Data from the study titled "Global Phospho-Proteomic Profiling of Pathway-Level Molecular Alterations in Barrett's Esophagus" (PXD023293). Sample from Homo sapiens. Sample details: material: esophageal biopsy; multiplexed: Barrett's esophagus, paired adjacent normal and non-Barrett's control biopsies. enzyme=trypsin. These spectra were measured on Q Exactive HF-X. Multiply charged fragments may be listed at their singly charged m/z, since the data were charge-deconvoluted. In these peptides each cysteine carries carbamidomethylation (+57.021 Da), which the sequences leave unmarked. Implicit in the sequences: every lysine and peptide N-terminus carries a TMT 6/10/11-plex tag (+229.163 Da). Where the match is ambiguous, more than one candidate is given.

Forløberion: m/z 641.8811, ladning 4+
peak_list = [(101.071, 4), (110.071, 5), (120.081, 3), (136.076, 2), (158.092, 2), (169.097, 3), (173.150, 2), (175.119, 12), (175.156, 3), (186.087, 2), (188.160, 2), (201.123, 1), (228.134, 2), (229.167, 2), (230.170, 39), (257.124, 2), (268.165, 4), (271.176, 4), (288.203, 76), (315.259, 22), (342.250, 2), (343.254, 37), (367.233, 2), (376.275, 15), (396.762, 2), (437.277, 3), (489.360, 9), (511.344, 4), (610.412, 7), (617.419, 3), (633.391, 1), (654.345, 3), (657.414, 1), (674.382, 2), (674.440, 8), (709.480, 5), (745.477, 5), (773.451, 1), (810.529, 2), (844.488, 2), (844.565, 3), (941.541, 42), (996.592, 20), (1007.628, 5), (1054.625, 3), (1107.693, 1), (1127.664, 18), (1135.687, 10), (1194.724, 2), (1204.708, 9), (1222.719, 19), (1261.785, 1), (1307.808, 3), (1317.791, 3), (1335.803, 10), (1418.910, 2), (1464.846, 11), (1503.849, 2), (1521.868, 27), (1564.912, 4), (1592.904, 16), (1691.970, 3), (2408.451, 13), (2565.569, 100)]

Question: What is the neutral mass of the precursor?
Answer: The m/z less the proton mass (1.00728), all multiplied by 4, is 2563.495 Da.

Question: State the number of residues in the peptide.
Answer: 18 residues in total.

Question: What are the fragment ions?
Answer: 376.275 y1 +K, 489.360 y2 +L, 617.419 y3 +Q, 674.440 y4 +G, 745.477 y5 +A, 844.565 b4, 1007.628 b5 +Y, 1135.687 b6 +Q, 1222.719 b7 +S, 1335.803 b8 +L, 1464.846 b9 +E, 1521.868 b10 +G, 1592.904 b11 +A, 1691.970 b12 +V, 657.414 y4-NH3, 1204.708 b7-H2O, 1317.791 b8-H2O, 1503.849 b10-H2O, 1107.693 a6, 1194.724 a7, 1307.808 a8, 1564.912 a11, 228.134 internal GAV, 257.124 internal QAG, 101.071 imm(Q), 136.076 imm(Y), 230.170 intact tag

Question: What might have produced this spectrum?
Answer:
  SKGIYQSLEGAVQAGQLK | 99%

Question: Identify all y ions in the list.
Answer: y1, y2, y3, y4 and y5.

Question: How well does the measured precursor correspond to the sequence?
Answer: The computed m/z is 641.8808; the error is therefore +0.4 ppm.